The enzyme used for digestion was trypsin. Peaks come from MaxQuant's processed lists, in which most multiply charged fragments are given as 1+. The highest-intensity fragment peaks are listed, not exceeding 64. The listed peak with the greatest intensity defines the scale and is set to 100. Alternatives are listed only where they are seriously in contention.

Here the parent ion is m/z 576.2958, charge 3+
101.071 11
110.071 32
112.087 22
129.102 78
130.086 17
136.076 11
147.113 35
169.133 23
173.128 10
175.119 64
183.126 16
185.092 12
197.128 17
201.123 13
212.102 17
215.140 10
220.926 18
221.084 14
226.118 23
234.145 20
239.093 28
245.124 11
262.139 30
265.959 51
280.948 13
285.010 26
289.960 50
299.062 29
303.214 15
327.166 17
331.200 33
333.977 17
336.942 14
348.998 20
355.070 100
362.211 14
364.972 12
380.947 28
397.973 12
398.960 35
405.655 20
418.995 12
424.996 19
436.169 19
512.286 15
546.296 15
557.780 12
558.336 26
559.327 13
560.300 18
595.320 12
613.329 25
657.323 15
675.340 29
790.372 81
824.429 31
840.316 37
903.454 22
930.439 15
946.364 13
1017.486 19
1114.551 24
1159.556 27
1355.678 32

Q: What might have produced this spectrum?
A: KASPQTPNIDENEKR - 99%

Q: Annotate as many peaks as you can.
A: 101.071 immonium Q, 112.087 immonium R-NH3, 175.119 y1, 303.214 y2, 327.166 internal-PQT, 512.286 b5, 546.296 y4, 557.780 y9^2, 595.320 b6-H2O, 613.329 b6, 657.323 y5-H2O, 675.340 y5, 790.372 y6, 824.429 b8, 903.454 y7, 1017.486 y8, 1114.551 y9

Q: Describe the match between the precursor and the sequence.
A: Theoretical m/z 576.2955; mass error +0.6 ppm.

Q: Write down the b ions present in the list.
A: b5, b6 and b8.

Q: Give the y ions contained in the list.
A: y1, y2, y4, y5, y6, y7, y8 and y9.